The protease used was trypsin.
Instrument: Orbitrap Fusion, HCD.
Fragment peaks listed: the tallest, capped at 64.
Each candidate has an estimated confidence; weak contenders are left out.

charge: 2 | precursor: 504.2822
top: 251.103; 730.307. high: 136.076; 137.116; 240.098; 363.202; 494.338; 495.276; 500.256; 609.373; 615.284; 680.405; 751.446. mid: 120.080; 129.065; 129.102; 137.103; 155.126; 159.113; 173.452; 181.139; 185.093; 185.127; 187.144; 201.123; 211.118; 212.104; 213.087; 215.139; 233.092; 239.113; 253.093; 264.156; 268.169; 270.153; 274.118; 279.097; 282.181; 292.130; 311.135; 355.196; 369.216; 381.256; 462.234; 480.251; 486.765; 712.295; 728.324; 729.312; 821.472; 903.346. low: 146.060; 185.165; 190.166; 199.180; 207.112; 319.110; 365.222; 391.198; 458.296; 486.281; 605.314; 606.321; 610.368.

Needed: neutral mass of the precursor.
Evaluating 2 × (m/z − 1.00728) gives 1006.550 Da.

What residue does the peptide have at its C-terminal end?
Arginine, written R.

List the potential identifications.
QQAADLISR[+6.0201] [99%]

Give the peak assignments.
495.276 -> prec-H2O++, 751.446 -> y7, 494.338 -> y4, 609.373 -> y5, 680.405 -> y6, 240.098 -> b2-NH3, 311.135 -> b3-NH3, 268.169 -> y2, 381.256 -> y3, 239.113 -> b2-H2O, 181.139 -> y1

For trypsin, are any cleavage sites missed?
Count: 0.

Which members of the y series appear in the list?
y1, y2, y3, y4, y5, y6 and y7.

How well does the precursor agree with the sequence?
The calculated value is m/z 504.2824, and the resulting error is -0.4 ppm.